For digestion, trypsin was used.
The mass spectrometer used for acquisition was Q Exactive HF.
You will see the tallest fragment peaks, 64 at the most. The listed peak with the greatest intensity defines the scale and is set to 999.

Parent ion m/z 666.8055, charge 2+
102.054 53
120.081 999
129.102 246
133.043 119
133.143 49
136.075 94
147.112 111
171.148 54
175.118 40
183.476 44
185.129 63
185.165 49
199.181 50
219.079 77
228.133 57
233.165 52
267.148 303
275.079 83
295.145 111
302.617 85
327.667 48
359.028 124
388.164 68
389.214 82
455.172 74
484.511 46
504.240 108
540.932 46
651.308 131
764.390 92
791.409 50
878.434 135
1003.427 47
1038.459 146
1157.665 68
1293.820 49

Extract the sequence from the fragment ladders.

The precursor at m/z 666.8055 with charge 2+ has a neutral mass of 1331.596 Da.

y series, read from the C-terminus, beginning at water plus a proton (19.018):
y1 147.112: +128.094 = K
y3 389.214: +242.102 = tentatively N + Q, order unknown
y4 504.240: +115.026 = D
y5 651.308: +147.068 = F
y6 764.390: +113.082 = L/I
y7 878.434: +114.044 = N
y8 1038.459: +160.025 = C(+57.02)
What remains between the final y ion and the whole peptide (MH+)? 294.14 = a mass that would fit F + F

b ions in order from the N-terminus, measured from a proton (1.007):
b2 295.145: +294.138 = a mass that would fit F + F
b3 455.172: +160.027 = C(+57.02)

Partial sequence: <gap 294.138>C[+57.0215]NLFD<gap 242.102>K. Read L as L or I.

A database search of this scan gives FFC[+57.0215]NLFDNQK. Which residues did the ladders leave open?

The gap of 294.138 is FF, calculated 294.137.
The gap of 242.102 is NQ, calculated 242.102.
The whole peptide comes to 1331.597 Da, against 1331.596 measured.

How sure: 99%
Identified fragments:
Imm-F 120.081
y(1)-H2O 129.102
Imm-C(cam) 133.043
y(1) 147.112
internal NL 228.133
a(2) 267.148
internal C[+57.0215]N 275.079
b(2) 295.145
internal C[+57.0215]NL 388.164
y(3) 389.214
b(3) 455.172
y(4) 504.240
y(5) 651.308
y(6) 764.390
y(7) 878.434
y(8) 1038.459